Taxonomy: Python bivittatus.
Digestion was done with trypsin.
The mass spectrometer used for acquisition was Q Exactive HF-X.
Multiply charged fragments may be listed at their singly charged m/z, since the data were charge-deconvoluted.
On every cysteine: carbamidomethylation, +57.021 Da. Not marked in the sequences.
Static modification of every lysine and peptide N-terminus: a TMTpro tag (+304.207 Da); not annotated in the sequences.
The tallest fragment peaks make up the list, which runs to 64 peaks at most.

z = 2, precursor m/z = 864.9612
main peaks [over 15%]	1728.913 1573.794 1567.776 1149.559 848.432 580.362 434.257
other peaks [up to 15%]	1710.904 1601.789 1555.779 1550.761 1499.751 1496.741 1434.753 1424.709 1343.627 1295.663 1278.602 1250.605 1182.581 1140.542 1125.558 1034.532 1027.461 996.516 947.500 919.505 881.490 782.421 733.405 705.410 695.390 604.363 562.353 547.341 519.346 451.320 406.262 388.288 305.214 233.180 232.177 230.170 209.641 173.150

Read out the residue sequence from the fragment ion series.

Given a precursor m/z of 864.9612 and a charge of 2+, the neutral mass equals 1727.908 Da.

The y series is read from the C-terminus and starts from water plus a proton (19.018):
y1 451.320: +432.302 = K(+304.21)
y2 580.362: +129.042 = E
y3 695.390: +115.028 = D
y4 782.421: +87.031 = S
y5 881.490: +99.069 = V
y6 996.516: +115.026 = D
y7 1125.558: +129.042 = E
y8 1182.581: +57.023 = G
y9 1295.663: +113.082 = L/I
Difference between MH+ and the last y ion: 433.25 = E with the terminal +304.21

b ladder, starting at 1.007 for a proton, read from the N-terminus:
b1 434.257: +433.250 = E with the terminal +304.21
b2 547.341: +113.084 = L/I
b3 604.363: +57.022 = G
b4 733.405: +129.042 = E
b5 848.432: +115.027 = D
b6 947.500: +99.068 = V
b7 1034.532: +87.032 = S
b8 1149.559: +115.027 = D
b9 1278.602: +129.043 = E
Taking water and the last b ion from MH+ leaves 432.30 = K(+304.21)

The peptide that matches is ELGEDVSDEK, with a calculated mass of 1727.907 Da. The mass differences alone cannot distinguish L from I.

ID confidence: confident, 99%
Interpreted peaks:
| m/z | ion |
|---|---|
| 305.214 | cleaved tag |
| 406.262 | a1 |
| 434.257 | b1 |
| 451.320 | y1 |
| 519.346 | a2 |
| 547.341 | b2 |
| 562.353 | y2-H2O |
| 580.362 | y2 |
| 604.363 | b3 |
| 695.390 | y3 |
| 705.410 | a4 |
| 733.405 | b4 |
| 782.421 | y4 |
| 848.432 | b5 |
| 881.490 | y5 |
| 919.505 | a6 |
| 947.500 | b6 |
| 996.516 | y6 |
| 1034.532 | b7 |
| 1125.558 | y7 |
| 1149.559 | b8 |
| 1182.581 | y8 |
| 1250.605 | a9 |
| 1278.602 | b9 |
| 1295.663 | y9 |
| 1728.913 | parent |